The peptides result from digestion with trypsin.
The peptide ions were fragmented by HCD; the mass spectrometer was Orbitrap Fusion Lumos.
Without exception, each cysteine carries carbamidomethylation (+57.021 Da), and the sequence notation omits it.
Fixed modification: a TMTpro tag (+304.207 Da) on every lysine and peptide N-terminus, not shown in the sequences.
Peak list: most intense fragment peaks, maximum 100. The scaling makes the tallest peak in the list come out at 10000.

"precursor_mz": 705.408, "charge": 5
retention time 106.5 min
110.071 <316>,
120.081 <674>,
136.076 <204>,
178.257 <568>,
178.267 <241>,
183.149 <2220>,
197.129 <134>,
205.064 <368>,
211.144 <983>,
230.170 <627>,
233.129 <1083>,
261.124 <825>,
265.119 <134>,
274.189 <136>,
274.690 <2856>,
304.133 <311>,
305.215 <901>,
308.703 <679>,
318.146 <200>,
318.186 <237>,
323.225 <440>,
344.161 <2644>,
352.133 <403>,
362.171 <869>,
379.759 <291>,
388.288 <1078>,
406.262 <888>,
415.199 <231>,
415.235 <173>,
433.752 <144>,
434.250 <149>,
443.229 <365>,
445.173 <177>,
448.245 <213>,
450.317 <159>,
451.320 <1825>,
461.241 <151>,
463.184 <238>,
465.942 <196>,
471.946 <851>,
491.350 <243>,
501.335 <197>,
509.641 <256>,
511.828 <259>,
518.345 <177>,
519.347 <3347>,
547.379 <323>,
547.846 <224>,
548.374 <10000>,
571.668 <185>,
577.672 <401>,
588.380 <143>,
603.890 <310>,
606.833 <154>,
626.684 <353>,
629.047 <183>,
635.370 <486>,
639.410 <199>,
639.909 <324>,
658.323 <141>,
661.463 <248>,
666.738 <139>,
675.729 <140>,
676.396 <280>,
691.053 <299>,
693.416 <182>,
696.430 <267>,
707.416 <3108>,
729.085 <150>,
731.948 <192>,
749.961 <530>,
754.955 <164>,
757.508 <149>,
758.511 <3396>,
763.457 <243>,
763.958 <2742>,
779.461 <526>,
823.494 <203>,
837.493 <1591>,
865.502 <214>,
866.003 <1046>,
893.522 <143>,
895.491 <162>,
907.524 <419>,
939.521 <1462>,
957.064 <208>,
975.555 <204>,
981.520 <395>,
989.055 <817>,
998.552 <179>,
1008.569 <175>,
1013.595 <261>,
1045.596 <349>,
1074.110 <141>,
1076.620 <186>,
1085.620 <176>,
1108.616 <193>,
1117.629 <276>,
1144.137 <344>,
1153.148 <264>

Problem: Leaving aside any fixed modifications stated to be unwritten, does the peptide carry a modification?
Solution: Yes. The peptide carries the following: oxidation on M11.

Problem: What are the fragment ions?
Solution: 451.320 y1+, 548.374 y2+, 274.690 y2++, 661.463 y3+, 758.511 y4+, 379.759 y4++, 823.494 y13++, 406.262 b1+, 519.347 b2+, 779.461 b4+, 981.520 b6+, 707.416 b7++, 763.958 b8++, 837.493 b9++, 866.003 b10++, 939.521 b11++, 989.055 b12++, 1045.596 b13++, 1074.110 b14++, 1117.629 b15++, 1153.148 b16++, 501.335 b2-H2O+, 754.955 b8-H2O++, 1108.616 b15-H2O++, 1144.137 b16-H2O++, 491.350 a2+, 183.149 internal IP-CO, 197.129 internal VP, 205.064 internal GM[Oxidation], 211.144 internal IP, 233.129 internal PY-CO, 261.124 internal PY, 265.119 internal YT, 304.133 internal GM[Oxidation]V, 344.161 internal PYT-H2O, 352.133 internal FGM[Oxidation], 362.171 internal PYT, 461.241 internal IPYS, 463.184 internal PYSD, 635.370 internal SDK, 895.491 internal PYSDK, 1008.569 internal PYSDKL, 120.081 imm. F, 136.076 imm. Y, 305.215 whole tag

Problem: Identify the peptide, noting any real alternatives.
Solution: TIPYSDKLFGM[Oxidation]VLGSAPYTVPLPK (0.99)

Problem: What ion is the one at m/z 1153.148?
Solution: The signal at m/z 1153.148 is annotated b16++: the first 16 residues (TIPYSDKLFGMVLGSA), charge 2+.

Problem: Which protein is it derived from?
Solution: MICOS complex subunit Mic60 (Immt, Q8CAQ8), residues 78 to 101.

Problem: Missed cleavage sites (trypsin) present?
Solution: Total missed: 1 (after K7).